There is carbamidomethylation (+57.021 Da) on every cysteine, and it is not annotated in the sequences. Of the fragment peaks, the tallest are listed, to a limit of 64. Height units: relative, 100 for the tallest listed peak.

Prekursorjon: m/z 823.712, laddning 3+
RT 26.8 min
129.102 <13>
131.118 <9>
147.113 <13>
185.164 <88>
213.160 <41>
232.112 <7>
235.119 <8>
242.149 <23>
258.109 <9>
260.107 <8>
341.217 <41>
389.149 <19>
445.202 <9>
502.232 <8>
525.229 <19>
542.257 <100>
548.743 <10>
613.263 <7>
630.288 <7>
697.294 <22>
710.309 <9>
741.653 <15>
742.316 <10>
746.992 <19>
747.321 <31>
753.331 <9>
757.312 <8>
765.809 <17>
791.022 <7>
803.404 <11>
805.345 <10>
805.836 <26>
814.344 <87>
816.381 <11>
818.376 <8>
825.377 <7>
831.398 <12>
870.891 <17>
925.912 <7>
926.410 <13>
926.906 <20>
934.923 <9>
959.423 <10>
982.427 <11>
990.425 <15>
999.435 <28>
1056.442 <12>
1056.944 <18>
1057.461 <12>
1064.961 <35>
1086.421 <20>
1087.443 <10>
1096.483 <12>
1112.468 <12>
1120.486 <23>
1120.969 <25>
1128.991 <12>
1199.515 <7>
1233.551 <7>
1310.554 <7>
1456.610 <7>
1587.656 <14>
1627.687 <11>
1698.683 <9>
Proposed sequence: VLQMEQLPHCHHCEKPPNTN (prob. 99%)
PTMs: only the fixed ones; Elemental formula: C103H161N33O32S3; Share of listed intensity explained: 72%; Bonds covered: 13 of 19; From protein: Cystatin LXN-type domain-containing protein (lxn, A0A8C4DFK9); Position in protein: 276-295; Organism: Dicentrarchus labrax
Marked peaks: 185.164 = a2 | 213.160 = b2 | 232.112 = int. QM-CO | 235.119 = int. PH | 242.149 = int. LQ | 258.109 = int. EQ | 260.107 = int. QM | 341.217 = b3 | 389.149 = int. QME | 445.202 = y4 | 502.232 = int. LQME | 525.229 = y5-NH3 | 542.257 = y5 | 548.743 = y9++ | 697.294 = y11++ | 710.309 = y17+++ | 757.312 = y12-NH3++ | 765.809 = y12++ | 805.345 = y13-H2O++ | 805.836 = y13-NH3++ | 814.344 = y13++ | 870.891 = y14++ | 925.912 = y15-H2O++ | 926.410 = y15-NH3++ | 926.906 = y15-NH3++ 13C | 934.923 = y15++ | 959.423 = y8 | 990.425 = y16-H2O++ | 999.435 = y16++ | 1056.442 = y17-NH3++ | 1056.944 = y17-NH3++ 13C | 1064.961 = y17++ | 1096.483 = y9 | 1120.486 = y18-NH3++ | 1128.991 = y18++ | 1233.551 = y10 | 1627.687 = y13

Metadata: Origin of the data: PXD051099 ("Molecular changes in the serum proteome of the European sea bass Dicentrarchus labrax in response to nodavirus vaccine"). Sample origin: Dicentrarchus labrax. Recorded for this sample: material: blood serum. The peptides come from proteins digested with trypsin. Which instrument? Orbitrap Exploris 480.